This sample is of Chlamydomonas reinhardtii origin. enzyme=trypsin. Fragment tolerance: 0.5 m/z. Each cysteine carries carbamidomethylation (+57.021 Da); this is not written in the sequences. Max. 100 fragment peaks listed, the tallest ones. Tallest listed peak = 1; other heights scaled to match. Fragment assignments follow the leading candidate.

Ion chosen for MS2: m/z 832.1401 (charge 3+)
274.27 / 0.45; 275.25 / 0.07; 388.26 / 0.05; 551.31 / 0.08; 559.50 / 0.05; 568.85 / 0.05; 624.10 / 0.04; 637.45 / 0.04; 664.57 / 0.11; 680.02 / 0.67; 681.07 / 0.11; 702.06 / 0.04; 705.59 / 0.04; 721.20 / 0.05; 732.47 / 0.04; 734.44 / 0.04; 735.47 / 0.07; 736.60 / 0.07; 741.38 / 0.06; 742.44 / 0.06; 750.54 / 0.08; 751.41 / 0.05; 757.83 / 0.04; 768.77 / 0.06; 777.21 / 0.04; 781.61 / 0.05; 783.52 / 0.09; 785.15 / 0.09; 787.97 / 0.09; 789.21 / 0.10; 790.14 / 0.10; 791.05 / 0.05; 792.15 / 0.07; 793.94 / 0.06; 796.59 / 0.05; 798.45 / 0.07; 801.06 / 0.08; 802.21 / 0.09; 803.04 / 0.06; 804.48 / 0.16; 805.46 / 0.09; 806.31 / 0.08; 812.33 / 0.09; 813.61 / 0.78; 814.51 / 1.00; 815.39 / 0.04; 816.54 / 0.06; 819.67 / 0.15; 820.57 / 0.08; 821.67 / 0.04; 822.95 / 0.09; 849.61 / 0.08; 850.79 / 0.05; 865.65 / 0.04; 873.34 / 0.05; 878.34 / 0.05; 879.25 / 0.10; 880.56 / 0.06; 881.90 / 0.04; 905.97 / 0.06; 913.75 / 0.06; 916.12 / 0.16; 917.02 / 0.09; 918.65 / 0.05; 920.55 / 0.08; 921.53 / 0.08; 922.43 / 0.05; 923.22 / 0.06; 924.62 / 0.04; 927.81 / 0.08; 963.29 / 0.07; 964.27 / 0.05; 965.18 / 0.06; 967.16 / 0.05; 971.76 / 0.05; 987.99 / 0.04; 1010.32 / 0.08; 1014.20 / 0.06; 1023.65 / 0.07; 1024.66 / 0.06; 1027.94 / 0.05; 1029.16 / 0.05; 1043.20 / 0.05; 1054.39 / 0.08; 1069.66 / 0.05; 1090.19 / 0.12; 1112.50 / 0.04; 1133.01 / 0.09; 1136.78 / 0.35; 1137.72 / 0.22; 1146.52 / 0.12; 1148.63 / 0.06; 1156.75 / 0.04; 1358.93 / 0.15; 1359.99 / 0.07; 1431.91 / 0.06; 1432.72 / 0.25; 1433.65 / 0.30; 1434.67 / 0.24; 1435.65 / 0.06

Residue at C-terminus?
Lysine [K].

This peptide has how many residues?
A total of 24 residues.

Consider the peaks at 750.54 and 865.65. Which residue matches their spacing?
Observed difference: 115.11. Matching residue: aspartate (D). Residue mass: 115.03.

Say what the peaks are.
y4 at 388.26, y5 at 551.31, y6 at 664.57, y7 at 735.47, y8 at 849.61, y11 at 1148.63, y13 at 1358.93, y13^2 at 680.02, y14^2 at 736.60, y17^2 at 873.34, b6 at 637.45, b7 at 750.54, b8 at 865.65, b10 at 1023.65, b11 at 1136.78, b15^2 at 787.97, b18^2 at 916.12, b22^2 at 1146.52, y22-H2O^2 at 1133.01, b16-H2O^2 at 814.51, b7 isotope at 751.41, y8 isotope at 850.79, b10 isotope at 1024.66, b11 isotope at 1137.72, y13 isotope at 1359.99

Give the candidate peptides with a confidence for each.
LVDPVLLDSAIPIDLANALYALGK [0.99]